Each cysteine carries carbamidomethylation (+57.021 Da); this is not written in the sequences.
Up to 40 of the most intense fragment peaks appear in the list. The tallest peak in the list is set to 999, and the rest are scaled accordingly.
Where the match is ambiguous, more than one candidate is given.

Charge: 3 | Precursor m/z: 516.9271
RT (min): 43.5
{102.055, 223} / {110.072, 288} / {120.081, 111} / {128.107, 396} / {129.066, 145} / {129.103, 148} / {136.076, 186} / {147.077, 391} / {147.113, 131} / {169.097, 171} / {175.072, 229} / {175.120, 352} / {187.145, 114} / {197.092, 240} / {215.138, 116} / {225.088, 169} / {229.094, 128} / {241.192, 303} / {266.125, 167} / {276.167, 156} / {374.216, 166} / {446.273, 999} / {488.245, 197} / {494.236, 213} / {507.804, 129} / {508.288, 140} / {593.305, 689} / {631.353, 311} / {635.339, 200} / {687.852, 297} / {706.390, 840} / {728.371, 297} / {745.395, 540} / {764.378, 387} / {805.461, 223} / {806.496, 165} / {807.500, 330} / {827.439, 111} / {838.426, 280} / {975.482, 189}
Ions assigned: 175.12 [y1 +R], 374.22 [y4 +AAG], 838.43 [y8], 975.48 [y9 +H], 488.25 [y9++], 687.85 [y14++], 175.07 [b2 +SS], 147.08 [a2], 110.07 [imm H], 136.08 [imm Y]
Proposed peptides:
1) SSGSAALHMAYVAAGR: good
Formula: C65H105N21O21S
Mass error: +5.2 ppm
Backbone bonds with an ion: 5 of 15
Protein match: Inositol-1-monophosphatase (KB449_25045, A0ABT6TN08)
Neutral mass: 1547.759 Da

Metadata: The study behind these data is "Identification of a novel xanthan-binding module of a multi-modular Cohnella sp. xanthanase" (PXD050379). Organism of origin: Cohnella sp. Conditions of this sample: strain: 56 VKM B-36720; genome: JAZDQE000000000; material: culture supernatant (secretome); extract: in-gel tryptic digest. The proteins had been digested by trypsin. Acquired on Q Exactive HF with HCD.